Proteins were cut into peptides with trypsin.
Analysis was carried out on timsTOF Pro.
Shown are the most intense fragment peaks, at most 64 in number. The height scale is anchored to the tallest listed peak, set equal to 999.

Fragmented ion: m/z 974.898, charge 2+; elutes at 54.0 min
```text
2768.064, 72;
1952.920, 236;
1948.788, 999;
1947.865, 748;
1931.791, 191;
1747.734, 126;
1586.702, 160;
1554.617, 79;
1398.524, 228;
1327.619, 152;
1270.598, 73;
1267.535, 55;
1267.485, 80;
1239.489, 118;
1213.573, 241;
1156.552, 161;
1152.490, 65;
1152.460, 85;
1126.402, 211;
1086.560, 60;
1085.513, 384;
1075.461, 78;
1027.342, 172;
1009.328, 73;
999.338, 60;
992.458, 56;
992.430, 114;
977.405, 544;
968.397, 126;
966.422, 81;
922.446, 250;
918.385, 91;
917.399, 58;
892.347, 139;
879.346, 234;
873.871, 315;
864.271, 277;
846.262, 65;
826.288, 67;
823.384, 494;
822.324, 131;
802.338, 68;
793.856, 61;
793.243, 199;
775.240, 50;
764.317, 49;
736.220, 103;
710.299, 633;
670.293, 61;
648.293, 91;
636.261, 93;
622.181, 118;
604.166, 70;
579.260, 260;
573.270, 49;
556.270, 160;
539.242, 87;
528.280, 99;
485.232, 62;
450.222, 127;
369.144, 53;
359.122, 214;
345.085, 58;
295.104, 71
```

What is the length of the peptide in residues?
The peptide is 19 residues long.

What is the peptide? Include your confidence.
DSC[Carbamidomethyl]SGDGGGAYVLMEDSTK (prob. 0.99)

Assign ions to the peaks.
1948.788 = prec, 710.299 = y6, 823.384 = y7, 1085.513 = y9, 873.871 = y17++, 864.271 = b10, 579.260 = y5, 922.446 = y8, 1213.573 = y11, 1126.402 = b12, 793.243 = b9, 1027.342 = b11, 1156.552 = y10, 1586.702 = y16, 1327.619 = y13, 450.222 = y4, 622.181 = b6, 1239.489 = b13, 736.220 = b8, 1009.328 = b11-H2O, 1270.598 = y12, 604.166 = b6-H2O, 846.262 = b10-H2O, 793.856 = y16++, 917.399 = y18++, 345.085 = b3-H2O, 775.240 = b9-H2O